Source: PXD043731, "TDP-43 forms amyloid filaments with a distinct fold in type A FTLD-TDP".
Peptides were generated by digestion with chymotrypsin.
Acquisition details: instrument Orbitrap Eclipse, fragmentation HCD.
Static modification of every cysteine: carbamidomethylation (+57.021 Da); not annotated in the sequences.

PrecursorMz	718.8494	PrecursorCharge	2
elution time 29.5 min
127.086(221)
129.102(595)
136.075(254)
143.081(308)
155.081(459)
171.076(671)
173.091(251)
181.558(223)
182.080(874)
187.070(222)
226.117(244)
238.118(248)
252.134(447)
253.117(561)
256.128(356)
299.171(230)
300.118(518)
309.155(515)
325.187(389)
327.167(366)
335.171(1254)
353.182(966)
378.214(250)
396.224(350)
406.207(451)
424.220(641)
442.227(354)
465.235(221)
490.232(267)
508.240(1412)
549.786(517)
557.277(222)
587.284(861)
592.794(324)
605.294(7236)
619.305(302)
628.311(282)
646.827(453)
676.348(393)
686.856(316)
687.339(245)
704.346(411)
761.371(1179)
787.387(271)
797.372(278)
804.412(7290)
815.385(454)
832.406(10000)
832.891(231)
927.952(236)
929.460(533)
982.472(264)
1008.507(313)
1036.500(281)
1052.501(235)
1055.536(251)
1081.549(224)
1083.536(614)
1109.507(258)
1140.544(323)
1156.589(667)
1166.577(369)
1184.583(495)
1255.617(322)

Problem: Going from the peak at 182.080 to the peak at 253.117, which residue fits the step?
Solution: Observed 71.037, residue mass 71.037, matched to alanine (A).

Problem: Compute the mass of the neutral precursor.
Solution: 1435.684 Da, from (m/z − 1.00728) × 2.

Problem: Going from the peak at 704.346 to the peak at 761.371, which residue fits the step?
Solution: The observed gap, 57.025, agrees with the residue mass of glycine (G), 57.021.

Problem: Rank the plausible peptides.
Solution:
1) FRNTNAGAPPGTAY - 99%

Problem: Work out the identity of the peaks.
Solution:
182.080 y1
253.117 y2
508.240 y5
605.294 y6
704.346 b6
761.371 b7
832.406 b8
929.460 b9
465.235 b9++
1083.536 b11
1184.583 b12
592.794 b12++
1255.617 b13
628.311 b13++
490.232 y5-H2O
587.284 y6-H2O
815.385 b8-NH3
1008.507 b10-H2O
1166.577 b12-H2O
619.305 b13-H2O++
676.348 a6
804.412 a8
1055.536 a11
1156.589 a12
127.086 int. PG-CO
155.081 int. PG
173.091 int. TA
226.117 int. GAP
238.118 int. PGT-H2O
252.134 int. PPG
256.128 int. PGT
327.167 int. PGTA
353.182 int. PPGT
424.220 int. PPGTA
136.075 Imm-Y

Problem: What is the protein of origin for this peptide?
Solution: 2-oxoglutarate dehydrogenase complex component E1 (OGDH, Q02218), residues 80 to 93.

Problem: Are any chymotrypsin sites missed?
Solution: The sequence shows 1: after F1.